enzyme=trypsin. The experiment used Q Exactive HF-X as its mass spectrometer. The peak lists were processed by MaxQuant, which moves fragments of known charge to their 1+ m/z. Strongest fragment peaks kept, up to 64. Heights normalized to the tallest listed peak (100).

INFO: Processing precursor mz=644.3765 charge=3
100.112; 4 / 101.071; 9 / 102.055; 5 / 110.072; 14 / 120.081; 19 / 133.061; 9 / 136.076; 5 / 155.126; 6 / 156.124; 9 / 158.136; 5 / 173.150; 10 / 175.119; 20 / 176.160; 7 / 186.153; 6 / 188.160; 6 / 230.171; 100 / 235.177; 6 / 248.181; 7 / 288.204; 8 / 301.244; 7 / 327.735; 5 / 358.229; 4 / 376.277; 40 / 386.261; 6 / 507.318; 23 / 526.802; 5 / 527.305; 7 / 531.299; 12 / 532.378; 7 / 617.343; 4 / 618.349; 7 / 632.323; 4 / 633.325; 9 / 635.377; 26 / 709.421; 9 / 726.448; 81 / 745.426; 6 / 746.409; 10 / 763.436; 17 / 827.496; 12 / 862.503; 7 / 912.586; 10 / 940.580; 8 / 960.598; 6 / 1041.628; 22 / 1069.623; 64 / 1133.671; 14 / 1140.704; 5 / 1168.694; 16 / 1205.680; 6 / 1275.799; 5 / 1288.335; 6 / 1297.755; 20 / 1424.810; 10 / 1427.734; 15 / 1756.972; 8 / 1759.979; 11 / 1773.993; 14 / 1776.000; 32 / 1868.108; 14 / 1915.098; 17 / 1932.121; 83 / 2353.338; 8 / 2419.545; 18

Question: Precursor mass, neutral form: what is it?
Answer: From (m/z − 1.00728) × 3 we get 1930.108 Da.

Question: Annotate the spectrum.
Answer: 376.277 [y1] | 507.318 [y2] | 635.377 [y3] | 763.436 [y4] | 862.503 [y5] | 1205.680 [y8] | 726.448 [b4] | 827.496 [b5] | 940.580 [b6] | 1069.623 [b7] | 1168.694 [b8] | 1424.810 [b10] | 618.349 [y3-NH3] | 745.426 [y4-H2O] | 746.409 [y4-NH3] | 709.421 [b4-NH3] | 526.802 [b7-NH3^2+] | 912.586 [a6] | 1041.628 [a7] | 1140.704 [a8] | 101.071 [immonium Q] | 102.055 [immonium E] | 230.171 [cleaved tag]

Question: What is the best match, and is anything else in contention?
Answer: RK[TMT6plex]PDTIEVQQMK[TMT6plex]
Reliability: 0.99
Competing matches: n/a